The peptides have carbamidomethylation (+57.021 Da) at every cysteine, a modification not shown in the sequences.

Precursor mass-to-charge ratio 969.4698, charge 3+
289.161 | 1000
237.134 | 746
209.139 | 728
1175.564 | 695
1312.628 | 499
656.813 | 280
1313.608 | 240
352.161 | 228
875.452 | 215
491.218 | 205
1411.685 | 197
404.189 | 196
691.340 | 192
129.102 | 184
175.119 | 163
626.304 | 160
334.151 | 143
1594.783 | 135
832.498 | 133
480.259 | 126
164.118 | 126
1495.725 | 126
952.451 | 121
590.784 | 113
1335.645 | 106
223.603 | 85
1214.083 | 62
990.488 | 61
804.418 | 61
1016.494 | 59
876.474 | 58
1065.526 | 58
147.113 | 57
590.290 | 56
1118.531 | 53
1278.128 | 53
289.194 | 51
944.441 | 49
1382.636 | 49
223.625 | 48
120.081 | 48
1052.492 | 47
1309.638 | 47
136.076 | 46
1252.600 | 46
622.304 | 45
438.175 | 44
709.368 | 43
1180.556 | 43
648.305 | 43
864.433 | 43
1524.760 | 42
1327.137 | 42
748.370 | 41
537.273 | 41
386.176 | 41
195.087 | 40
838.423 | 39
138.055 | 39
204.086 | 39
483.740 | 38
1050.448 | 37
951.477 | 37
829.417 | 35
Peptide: HVDKGTAEGAVDAMLVHGQDAITVSN(+0.98)GGR (0.99)
Modifications: deamidation on N26 | Intensity explained: 81% | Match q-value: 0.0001 | Taxon: Mus musculus
Annotation:
289.161 | 1000 y3
237.134 | 746 b2
209.139 | 728 a2
1175.564 | 695 y12
1312.628 | 499 y13
656.813 | 280 y13^2+
1313.608 | 240 ?
352.161 | 228 b3
875.452 | 215 y9
491.218 | 205 y5
1411.685 | 197 y14
404.189 | 196 y4
691.340 | 192 y7
129.102 | 184 ?
175.119 | 163 y1
626.304 | 160 b13^2+
334.151 | 143 b3-H2O
1594.783 | 135 b16
832.498 | 133 ?
480.259 | 126 b4
164.118 | 126 ?
1495.725 | 126 b15
952.451 | 121 ?
590.784 | 113 b12^2+
1335.645 | 106 y27^2+
223.603 | 85 ?
1214.083 | 62 y25^2+
990.488 | 61 y10
804.418 | 61 y8
1016.494 | 59 b20^2+
876.474 | 58 ?
1065.526 | 58 b11
147.113 | 57 ?
590.290 | 56 y6
1118.531 | 53 y11
1278.128 | 53 y26^2+
289.194 | 51 ?
944.441 | 49 ?
1382.636 | 49 b14
223.625 | 48 ?
120.081 | 48 ?
1052.492 | 47 ?
1309.638 | 47 b26^2+
136.076 | 46 ?
1252.600 | 46 ?
622.304 | 45 ?
438.175 | 44 internal HGQD
709.368 | 43 b7
1180.556 | 43 b12
648.305 | 43 y13-NH3^2+
864.433 | 43 ?
1524.760 | 42 y15
1327.137 | 42 y27-NH3^2+
748.370 | 41 b15^2+
537.273 | 41 b5
386.176 | 41 y4-H2O
195.087 | 40 internal HG
838.423 | 39 ?
138.055 | 39 ?
204.086 | 39 ?
483.740 | 38 b10^2+
1050.448 | 37 ?
951.477 | 37 ?
829.417 | 35 ?

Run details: The sample was taken from Mus musculus. Sample conditions: material: male germ cells; fraction: fraction 2. The proteins underwent trypsin digestion. Spectra were recorded on Q Exactive HF using HCD fragmentation.